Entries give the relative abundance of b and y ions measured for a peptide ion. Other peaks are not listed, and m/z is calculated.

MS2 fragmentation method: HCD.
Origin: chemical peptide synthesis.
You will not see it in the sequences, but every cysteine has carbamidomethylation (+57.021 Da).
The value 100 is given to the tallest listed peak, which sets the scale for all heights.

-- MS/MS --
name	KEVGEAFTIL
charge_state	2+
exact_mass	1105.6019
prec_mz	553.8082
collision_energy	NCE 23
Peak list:
[132.102,32] <y1>
[245.186,27] <y2>
[346.234,4] <y3>
[357.213,4] <b3>
[381.195,2] <b7++>
[431.719,26] <b8++>
[488.261,8] <b9++>
[493.302,3] <y4>
[543.277,9] <b5>
[564.339,2] <y5>
[614.314,8] <b6>
[761.383,19] <b7>
[862.430,100] <b8>
[975.515,58] <b9>

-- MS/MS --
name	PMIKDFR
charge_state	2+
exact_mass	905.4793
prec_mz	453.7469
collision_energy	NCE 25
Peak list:
[175.119,6] <y1>
[229.101,38] <b2>
[322.187,100] <y2>
[339.700,2] <y5++>
[342.185,11] <b3>
[405.221,19] <y6++>
[437.214,9] <y3>
[470.280,3] <b4>
[565.309,26] <y4>
[585.307,41] <b5>
[678.393,58] <y5>
[809.434,25] <y6>

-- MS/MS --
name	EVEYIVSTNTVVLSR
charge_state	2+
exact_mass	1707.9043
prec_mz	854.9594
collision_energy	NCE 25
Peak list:
[175.119,3] <y1>
[229.118,7] <b2>
[262.151,9] <y2>
[358.161,26] <b3>
[375.235,14] <y3>
[474.303,14] <y4>
[521.224,34] <b4>
[573.372,4] <y5>
[594.851,1] <y11++>
[634.308,36] <b5>
[674.420,7] <y6>
[676.383,2] <y12++>
[733.377,18] <b6>
[740.904,3] <y13++>
[788.462,14] <y7>
[820.409,3] <b7>
[889.510,22] <y8>
[976.542,94] <y9>
[1075.611,100] <y10>
[1136.547,2] <b10>
[1188.695,30] <y11>
[1235.615,1] <b11>
[1334.684,2] <b12>
[1351.758,12] <y12>
[1480.801,4] <y13>

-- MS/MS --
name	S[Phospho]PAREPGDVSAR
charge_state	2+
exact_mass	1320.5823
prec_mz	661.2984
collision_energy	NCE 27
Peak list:
[175.119,2] <y1>
[432.257,17] <y4>
[492.197,1] <b4>
[493.754,4] <y9++>
[529.273,32] <y10++>
[577.799,100] <y11++>
[604.305,3] <y6>
[701.358,7] <y7>
[830.400,3] <y8>
[890.340,5] <b8>

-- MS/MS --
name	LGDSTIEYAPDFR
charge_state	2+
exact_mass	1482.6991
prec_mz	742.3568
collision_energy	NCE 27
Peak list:
[171.113,4] <b2>
[175.119,4] <y1>
[286.140,15] <b3>
[322.187,40] <y2>
[373.172,8] <b4>
[437.214,1] <y3>
[474.219,15] <b5>
[534.267,51] <y4>
[587.304,8] <b6>
[605.304,46] <y5>
[716.346,6] <b7>
[768.367,62] <y6>
[879.409,9] <b8>
[897.410,100] <y7>
[950.447,6] <b9>
[1010.494,45] <y8>
[1111.542,16] <y9>
[1162.526,4] <b11>
[1198.574,7] <y10>
[1313.601,2] <y11>
[1370.622,3] <y12>

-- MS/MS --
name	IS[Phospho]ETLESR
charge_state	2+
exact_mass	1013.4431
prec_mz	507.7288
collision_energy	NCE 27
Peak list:
[175.119,22] <y1>
[252.642,2] <y4++>
[262.151,85] <y2>
[281.090,27] <b2>
[303.166,6] <y5++>
[391.194,58] <y3>
[504.278,64] <y4>
[605.325,100] <y5>
[734.368,74] <y6>
[901.366,94] <y7>

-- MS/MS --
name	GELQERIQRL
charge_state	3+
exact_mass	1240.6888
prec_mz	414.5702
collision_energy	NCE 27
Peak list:
[187.071,14] <b2>
[343.227,4] <y5++>
[407.748,16] <y6++>
[416.262,1] <y3>
[471.778,53] <y7++>
[528.320,100] <y8++>
[592.841,1] <y9++>

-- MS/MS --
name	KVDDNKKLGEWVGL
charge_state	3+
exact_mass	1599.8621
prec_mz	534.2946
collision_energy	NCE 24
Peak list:
[132.102,29] <y1>
[189.123,87] <y2>
[228.171,2] <b2>
[288.192,6] <y3>
[343.198,3] <b3>
[414.732,2] <b7++>
[458.225,10] <b4>
[471.274,3] <b8++>
[474.271,1] <y4>
[499.785,1] <b9++>
[564.306,6] <b10++>
[572.330,7] <y10++>
[657.346,37] <b11++>
[687.357,2] <y12++>
[700.362,2] <b6>
[706.880,100] <b12++>
[735.391,38] <b13++>
[736.891,5] <y13++>

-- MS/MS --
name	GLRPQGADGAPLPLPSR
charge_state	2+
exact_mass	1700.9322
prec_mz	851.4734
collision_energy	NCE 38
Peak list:
[171.113,12] <b2>
[175.119,35] <y1>
[327.214,55] <b3>
[359.204,38] <y3>
[462.238,5] <b10++>
[510.765,10] <b11++>
[552.325,12] <b5>
[569.341,35] <y5>
[688.370,12] <y14++>
[779.477,32] <y7>
[795.411,83] <b8>
[850.515,2] <y8>
[852.432,10] <b9>
[907.536,100] <y9>
[923.469,35] <b10>
[1022.563,12] <y10>
[1133.606,32] <b12>
[1150.621,27] <y12>
[1343.743,15] <b14>
[1375.733,43] <y14>

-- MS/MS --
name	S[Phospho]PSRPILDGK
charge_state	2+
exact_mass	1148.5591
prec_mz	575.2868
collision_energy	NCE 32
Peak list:
[147.113,18] <y1>
[204.134,100] <y2>
[319.161,20] <y3>
[399.745,2] <y7++>
[432.245,7] <y4>
[443.261,8] <y8++>
[491.788,47] <y9++>
[508.192,4] <b4>
[545.329,2] <y5>
[642.382,11] <y6>
[798.483,5] <y7>
[946.439,10] <b8>

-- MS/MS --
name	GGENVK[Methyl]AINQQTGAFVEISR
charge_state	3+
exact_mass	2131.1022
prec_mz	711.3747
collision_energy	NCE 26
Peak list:
[175.119,5] <y1>
[244.093,3] <b3>
[262.151,12] <y2>
[358.136,3] <b4>
[375.235,12] <y3>
[449.243,3] <b9++>
[457.204,12] <b5>
[504.278,25] <y4>
[513.272,19] <b10++>
[554.293,4] <y10++>
[577.302,27] <b11++>
[603.346,34] <y5>
[627.826,33] <b12++>
[656.336,5] <b13++>
[670.352,15] <b7>
[675.344,11] <y12++>
[691.855,10] <b14++>
[750.414,53] <y6>
[765.389,5] <b15++>
[783.436,31] <b8>
[821.452,22] <y7>
[838.460,23] <y15++>
[878.473,100] <y8>
[897.479,27] <b9>
[945.016,11] <y17++>
[979.521,91] <y9>
[1025.537,23] <b10>
[1107.579,25] <y10>
[1153.596,5] <b11>
[1235.638,5] <y11>